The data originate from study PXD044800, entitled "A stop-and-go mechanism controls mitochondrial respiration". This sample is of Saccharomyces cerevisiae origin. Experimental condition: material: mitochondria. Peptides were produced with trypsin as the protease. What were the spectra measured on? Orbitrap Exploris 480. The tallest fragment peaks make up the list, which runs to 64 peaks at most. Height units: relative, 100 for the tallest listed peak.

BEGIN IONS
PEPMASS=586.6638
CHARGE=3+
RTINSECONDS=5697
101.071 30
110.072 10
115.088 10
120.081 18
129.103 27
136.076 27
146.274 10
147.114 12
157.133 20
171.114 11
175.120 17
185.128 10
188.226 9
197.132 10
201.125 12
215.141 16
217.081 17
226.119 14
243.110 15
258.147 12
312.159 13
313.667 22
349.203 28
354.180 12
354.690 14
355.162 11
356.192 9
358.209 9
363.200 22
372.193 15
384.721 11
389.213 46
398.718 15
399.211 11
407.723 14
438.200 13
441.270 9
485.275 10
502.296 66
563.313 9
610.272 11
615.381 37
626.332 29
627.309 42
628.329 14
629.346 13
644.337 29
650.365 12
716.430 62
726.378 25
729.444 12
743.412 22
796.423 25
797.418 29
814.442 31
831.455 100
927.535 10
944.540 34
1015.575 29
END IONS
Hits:
1. QTGK(cam)TAVALDTILNQK, probability 0.70
Measured neutral mass: 1756.970 Da
Peak labels: 147.114 [y1] | 389.213 [y3] | 502.296 [y4] | 615.381 [y5] | 716.430 [y6] | 831.455 [y7] | 944.540 [y8] | 1015.575 [y9] | 644.337 [b6] | 743.412 [b7] | 814.442 [b8] | 407.723 [b8^2] | 927.535 [b9] | 129.103 [y1-H2O] | 258.147 [y2-NH3] | 372.193 [y3-NH3] | 485.275 [y4-NH3] | 626.332 [b6-H2O] | 627.309 [b6-NH3] | 313.667 [b6-H2O^2] | 726.378 [b7-NH3] | 363.200 [b7-H2O^2] | 796.423 [b8-H2O] | 797.418 [b8-NH3] | 398.718 [b8-H2O^2] | 399.211 [b8-NH3^2] | 101.071 [a1] | 157.133 [AL-CO internal] | 171.114 [AV internal] | 185.128 [AL internal] | 215.141 [TI internal] | 217.081 [DT internal] | 243.110 [NQ internal] | 356.192 [LNQ internal] | 358.209 [K(cam)TA internal]